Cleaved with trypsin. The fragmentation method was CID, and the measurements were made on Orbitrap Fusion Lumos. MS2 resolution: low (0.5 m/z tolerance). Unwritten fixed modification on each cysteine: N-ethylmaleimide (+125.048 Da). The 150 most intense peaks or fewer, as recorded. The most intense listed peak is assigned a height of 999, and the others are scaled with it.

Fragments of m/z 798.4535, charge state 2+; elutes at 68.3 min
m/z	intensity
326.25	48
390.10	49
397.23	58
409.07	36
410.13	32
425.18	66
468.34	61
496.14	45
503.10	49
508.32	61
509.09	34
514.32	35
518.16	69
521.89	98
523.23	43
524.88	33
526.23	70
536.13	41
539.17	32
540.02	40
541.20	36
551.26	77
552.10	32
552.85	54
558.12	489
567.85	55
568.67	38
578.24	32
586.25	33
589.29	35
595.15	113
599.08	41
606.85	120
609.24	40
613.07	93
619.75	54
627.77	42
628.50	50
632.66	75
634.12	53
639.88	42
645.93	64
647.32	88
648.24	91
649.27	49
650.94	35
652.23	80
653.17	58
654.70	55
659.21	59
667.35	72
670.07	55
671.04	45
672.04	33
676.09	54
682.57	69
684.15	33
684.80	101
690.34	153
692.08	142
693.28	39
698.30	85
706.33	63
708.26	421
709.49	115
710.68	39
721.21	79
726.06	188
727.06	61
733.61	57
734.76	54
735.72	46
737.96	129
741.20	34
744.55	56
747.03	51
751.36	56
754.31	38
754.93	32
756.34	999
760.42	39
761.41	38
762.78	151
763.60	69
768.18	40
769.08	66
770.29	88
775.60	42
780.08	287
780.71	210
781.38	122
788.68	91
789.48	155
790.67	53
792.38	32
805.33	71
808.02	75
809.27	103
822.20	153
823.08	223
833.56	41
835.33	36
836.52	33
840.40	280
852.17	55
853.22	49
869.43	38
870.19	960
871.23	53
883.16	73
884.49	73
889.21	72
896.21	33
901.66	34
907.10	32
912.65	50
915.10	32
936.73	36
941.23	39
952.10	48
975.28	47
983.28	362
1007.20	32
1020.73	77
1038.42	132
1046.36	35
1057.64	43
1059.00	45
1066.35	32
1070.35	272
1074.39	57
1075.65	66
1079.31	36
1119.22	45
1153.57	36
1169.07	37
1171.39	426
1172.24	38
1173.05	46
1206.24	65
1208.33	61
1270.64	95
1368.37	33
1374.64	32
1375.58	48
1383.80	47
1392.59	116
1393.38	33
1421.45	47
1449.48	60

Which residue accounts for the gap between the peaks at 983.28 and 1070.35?
The step is 87.07; serine (S) has residue mass 87.03 and matches it.

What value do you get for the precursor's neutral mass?
Mass (neutral) 1594.892 Da, computed as (m/z − 1.00728) × 2.

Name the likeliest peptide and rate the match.
LVLVTSINPTPAGEGK [secure]

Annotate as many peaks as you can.
* 390.10 = y4
* 558.12 = y6
* 659.21 = y7
* 756.34 = y8
* 870.19 = y9
* 983.28 = y10
* 1070.35 = y11
* 1171.39 = y12
* 1270.64 = y13
* 425.18 = b4
* 526.23 = b5
* 613.07 = b6
* 840.40 = b8
* 1038.42 = b10
* 1392.59 = b14
* 595.15 = b6-18
* 708.26 = b7-18
* 1374.64 = b14-18
* 1375.58 = b14-17
* 397.23 = a4
* 698.30 = a7
* 789.48 = p-18^2
* 871.23 = y9 isotope
* 1172.24 = y12 isotope

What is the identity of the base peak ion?
The signal at m/z 756.34 is annotated y8: the last 8 residues (PTPAGEGK), charge 1+.

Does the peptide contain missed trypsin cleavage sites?
Zero.